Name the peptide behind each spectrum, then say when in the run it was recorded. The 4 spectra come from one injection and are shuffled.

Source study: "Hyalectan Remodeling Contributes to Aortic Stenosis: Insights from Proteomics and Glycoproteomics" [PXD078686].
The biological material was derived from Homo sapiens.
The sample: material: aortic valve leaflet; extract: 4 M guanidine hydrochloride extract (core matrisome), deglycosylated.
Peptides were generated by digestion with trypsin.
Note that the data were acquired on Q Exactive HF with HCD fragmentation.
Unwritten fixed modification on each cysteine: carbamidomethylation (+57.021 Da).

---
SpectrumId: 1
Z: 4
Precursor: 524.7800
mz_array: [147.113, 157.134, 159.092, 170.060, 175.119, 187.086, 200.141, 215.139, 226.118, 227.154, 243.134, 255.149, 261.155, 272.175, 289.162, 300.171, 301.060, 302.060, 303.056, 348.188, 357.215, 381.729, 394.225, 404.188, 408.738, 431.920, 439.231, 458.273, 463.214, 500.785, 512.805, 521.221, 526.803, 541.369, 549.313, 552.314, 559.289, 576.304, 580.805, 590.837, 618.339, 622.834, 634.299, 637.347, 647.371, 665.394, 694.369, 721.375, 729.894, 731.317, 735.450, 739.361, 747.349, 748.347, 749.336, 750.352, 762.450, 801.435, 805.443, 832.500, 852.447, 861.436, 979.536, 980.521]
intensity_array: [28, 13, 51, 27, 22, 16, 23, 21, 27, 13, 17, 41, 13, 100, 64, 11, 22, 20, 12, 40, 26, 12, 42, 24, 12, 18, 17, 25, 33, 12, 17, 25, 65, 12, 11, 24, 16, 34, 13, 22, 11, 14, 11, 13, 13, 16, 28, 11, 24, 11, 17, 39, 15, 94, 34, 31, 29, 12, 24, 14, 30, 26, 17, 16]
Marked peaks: 147.113 = y1, 261.155 = y2, 348.188 = y3, 463.214 = y4, 576.304 = y5, 739.361 = y6, 852.447 = y7, 980.521 = y8, 559.289 = y9++, 694.369 = b6, 979.536 = b9, 622.834 = b11++
Assignment: M[+15.9949]PPRVPTAIHQLYLDSNK [0.99]
RT (min): 44.8

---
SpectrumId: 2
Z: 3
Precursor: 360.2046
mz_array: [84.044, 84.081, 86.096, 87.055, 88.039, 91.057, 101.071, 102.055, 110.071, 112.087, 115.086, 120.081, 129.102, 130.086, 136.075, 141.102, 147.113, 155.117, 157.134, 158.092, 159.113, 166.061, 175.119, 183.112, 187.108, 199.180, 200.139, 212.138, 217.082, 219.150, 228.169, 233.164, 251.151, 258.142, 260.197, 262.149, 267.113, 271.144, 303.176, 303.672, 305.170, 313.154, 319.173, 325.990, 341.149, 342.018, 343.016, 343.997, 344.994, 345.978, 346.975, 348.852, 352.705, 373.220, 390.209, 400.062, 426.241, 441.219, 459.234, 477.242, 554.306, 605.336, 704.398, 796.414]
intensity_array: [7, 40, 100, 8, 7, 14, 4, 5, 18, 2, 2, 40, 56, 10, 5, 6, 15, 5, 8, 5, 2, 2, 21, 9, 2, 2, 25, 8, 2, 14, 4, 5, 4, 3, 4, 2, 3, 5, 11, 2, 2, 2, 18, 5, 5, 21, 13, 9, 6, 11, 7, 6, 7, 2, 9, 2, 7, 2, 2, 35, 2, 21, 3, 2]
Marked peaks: 175.119 = y1, 262.149 = y2, 319.173 = y3, 390.209 = y4, 477.242 = y5, 605.336 = y6, 303.176 = y6++, 704.398 = y7, 352.705 = y7++, 426.241 = y8++, 158.092 = y1-NH3, 459.234 = y5-H2O, 87.055 = a1, 200.139 = a2, 228.169 = internal VK, 84.081 = K-NH3 immonium, 86.096 = L/I immonium, 112.087 = R-NH3 immonium, 120.081 = F immonium
Assignment: NLFVKSAGSR [0.99]
RT (min): 15.4

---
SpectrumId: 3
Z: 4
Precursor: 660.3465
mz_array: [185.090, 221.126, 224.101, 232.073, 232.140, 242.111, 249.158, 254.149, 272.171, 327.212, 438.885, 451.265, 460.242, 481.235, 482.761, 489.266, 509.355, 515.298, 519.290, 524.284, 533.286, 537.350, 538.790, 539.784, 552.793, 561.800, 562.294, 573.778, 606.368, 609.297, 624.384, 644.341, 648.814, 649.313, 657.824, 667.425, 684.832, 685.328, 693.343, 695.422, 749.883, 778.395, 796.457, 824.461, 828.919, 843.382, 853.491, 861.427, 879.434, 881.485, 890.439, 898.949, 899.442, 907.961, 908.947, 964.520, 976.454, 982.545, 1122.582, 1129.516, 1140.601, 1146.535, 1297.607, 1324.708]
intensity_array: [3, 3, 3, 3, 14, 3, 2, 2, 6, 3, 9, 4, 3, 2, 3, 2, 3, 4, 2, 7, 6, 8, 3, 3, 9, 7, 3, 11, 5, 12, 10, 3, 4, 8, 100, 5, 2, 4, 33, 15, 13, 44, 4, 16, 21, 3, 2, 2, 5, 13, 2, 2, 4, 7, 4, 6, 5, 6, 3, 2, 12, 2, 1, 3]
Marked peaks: 272.171 = y2, 515.298 = y4, 644.341 = y5, 481.235 = y8++, 1146.535 = y10, 573.778 = y10++, 609.297 = y11++, 657.824 = y12++, 438.885 = y12+++, 693.343 = y13++, 749.883 = y14++, 778.395 = y15++, 828.919 = y16++, 879.434 = y17++, 907.961 = y18++, 327.212 = b3, 537.350 = b5, 624.384 = b6, 695.422 = b7, 824.461 = b8, 881.485 = b9, 1140.601 = b12, 1324.708 = b14, 1129.516 = y10-NH3, 1297.607 = y12-NH3, 648.814 = y12-H2O++, 649.313 = y12-NH3++, 684.832 = y13-NH3++, 898.949 = y18-H2O++, 899.442 = y18-NH3++, 606.368 = b6-H2O, 964.520 = b10-H2O, 482.761 = b10-H2O++, 533.286 = b11-H2O++, 1122.582 = b12-H2O, 561.800 = b12-H2O++, 562.294 = b12-NH3++, 509.355 = a5, 667.425 = a7, 853.491 = a9
Assignment: RLGPLSAEGTTGLAPAGQTSEESRPR [0.99]
RT (min): 34.9

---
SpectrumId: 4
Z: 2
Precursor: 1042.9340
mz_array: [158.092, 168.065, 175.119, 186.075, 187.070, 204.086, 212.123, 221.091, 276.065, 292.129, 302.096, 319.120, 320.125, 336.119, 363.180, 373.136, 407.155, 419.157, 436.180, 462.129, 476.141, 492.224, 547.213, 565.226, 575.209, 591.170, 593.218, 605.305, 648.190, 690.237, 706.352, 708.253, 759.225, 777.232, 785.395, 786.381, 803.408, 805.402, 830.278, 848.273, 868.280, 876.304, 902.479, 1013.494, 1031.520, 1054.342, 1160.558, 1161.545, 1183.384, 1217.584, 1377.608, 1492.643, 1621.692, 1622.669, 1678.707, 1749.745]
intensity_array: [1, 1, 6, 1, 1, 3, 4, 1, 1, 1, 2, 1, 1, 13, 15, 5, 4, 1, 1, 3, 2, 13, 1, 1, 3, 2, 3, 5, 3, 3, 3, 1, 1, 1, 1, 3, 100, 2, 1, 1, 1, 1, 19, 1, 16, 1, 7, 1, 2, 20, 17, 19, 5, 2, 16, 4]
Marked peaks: 175.119 = y1, 363.180 = y3, 492.224 = y4, 605.305 = y5, 706.352 = y6, 803.408 = y7, 902.479 = y8, 1031.520 = y9, 1160.558 = y10, 1217.584 = y11, 1377.608 = y12, 1492.643 = y13, 1621.692 = y14, 1678.707 = y15, 1749.745 = y16, 336.119 = b3, 407.155 = b4, 593.218 = b6, 708.253 = b7, 868.280 = b8, 1054.342 = b10, 1183.384 = b11, 158.092 = y1-NH3, 785.395 = y7-H2O, 786.381 = y7-NH3, 1013.494 = y9-H2O, 575.209 = b6-H2O, 690.237 = b7-H2O, 565.226 = a6, 187.070 = internal GE, 221.091 = internal GY, 276.065 = internal DC, 292.129 = internal GYA, 302.096 = internal GED, 373.136 = internal AGED, 462.129 = internal GEDC, 476.141 = internal CGEE
Assignment: DGYAGEDCGEEVPTIEGMR [0.99]
RT (min): 58.8